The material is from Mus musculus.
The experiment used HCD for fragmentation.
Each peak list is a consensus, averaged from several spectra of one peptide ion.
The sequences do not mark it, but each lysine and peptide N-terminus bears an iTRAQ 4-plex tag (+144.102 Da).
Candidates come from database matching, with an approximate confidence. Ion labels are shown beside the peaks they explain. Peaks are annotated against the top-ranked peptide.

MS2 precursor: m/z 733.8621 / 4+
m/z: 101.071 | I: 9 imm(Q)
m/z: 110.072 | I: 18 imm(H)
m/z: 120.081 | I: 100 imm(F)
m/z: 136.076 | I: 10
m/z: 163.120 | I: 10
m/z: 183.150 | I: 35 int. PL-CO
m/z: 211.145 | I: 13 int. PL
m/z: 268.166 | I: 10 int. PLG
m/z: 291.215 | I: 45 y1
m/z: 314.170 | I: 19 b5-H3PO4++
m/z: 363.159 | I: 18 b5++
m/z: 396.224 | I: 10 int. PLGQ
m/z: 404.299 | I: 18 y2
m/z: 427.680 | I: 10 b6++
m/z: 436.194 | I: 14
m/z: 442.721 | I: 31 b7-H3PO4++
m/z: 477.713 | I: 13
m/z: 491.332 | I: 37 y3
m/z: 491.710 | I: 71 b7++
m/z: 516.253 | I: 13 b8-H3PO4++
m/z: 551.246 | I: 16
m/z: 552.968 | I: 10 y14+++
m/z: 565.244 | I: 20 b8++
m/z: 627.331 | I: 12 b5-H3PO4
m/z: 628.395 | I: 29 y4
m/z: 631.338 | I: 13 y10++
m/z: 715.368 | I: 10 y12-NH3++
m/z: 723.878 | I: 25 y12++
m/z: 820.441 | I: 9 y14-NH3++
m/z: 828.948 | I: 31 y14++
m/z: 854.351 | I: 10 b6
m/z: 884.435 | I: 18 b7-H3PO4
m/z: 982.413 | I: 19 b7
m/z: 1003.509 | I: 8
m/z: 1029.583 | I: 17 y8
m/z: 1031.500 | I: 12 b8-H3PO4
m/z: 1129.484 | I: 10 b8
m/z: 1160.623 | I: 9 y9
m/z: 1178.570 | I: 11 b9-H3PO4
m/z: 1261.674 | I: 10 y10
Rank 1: RAS(ph)ADEQFFPLGQTMSNSLHSIK - confident
Mods: phosphorylation on S3; Theoretical neutral mass: 2931.4194 Da; Intensity explained: 91%; Bond coverage: 13 of 22; Organism: Mus musculus